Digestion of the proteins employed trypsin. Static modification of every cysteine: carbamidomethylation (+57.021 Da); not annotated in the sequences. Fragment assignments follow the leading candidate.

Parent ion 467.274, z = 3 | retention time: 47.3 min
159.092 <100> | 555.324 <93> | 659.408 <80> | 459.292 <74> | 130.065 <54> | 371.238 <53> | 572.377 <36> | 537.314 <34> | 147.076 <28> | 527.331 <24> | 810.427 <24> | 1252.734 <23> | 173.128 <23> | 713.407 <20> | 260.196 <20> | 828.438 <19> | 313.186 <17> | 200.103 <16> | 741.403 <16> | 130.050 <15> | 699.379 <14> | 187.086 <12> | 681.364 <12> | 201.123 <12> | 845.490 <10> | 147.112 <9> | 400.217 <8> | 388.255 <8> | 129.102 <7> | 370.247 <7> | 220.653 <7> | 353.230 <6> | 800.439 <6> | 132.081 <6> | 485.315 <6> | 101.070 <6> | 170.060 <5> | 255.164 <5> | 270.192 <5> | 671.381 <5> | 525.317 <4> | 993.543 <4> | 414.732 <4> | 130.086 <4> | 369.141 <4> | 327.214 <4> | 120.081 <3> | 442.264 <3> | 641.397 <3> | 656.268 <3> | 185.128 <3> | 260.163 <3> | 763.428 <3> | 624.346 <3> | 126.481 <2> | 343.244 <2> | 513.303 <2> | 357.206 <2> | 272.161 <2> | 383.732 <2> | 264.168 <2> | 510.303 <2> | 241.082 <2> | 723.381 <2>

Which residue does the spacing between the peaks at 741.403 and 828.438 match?
The match is serine (S): gap 87.035, residue mass 87.032.

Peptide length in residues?
It contains 12 residues.

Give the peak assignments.
| m/z | ion |
|---|---|
| 147.112 | y1 |
| 260.196 | y2 |
| 388.255 | y3 |
| 459.292 | y4 |
| 572.377 | y5 |
| 659.408 | y6 |
| 845.490 | y7 |
| 270.192 | b2 |
| 371.238 | b3 |
| 555.324 | b5 |
| 741.403 | b6 |
| 828.438 | b7 |
| 129.102 | y1-H2O |
| 130.086 | y1-NH3 |
| 370.247 | y3-H2O |
| 442.264 | y4-NH3 |
| 641.397 | y6-H2O |
| 414.732 | y7-NH3++ |
| 353.230 | b3-H2O |
| 537.314 | b5-H2O |
| 810.427 | b7-H2O |
| 343.244 | a3 |
| 527.331 | a5 |
| 713.407 | a6 |
| 800.439 | a7 |
| 173.128 | internal-SI-CO |
| 185.128 | internal-IA |
| 200.103 | internal-AQ |
| 201.123 | internal-SI |
| 272.161 | internal-SIA |
| 313.186 | internal-IAQ |
| 400.217 | internal-SIAQ |
| 101.070 | immonium Q |
| 159.092 | immonium W |

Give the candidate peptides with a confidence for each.
RITPSWSIAQLK
Estimated confidence: very strong, 99%

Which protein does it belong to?
CAP-Gly domain-containing protein (SMACR_02414, A0A8S8ZE01), residues 18 to 29.

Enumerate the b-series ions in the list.
b2, b3, b5, b6 and b7.

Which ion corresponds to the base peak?
The ion immonium W gives the peak at m/z 159.092; it corresponds to the immonium ion of tryptophan.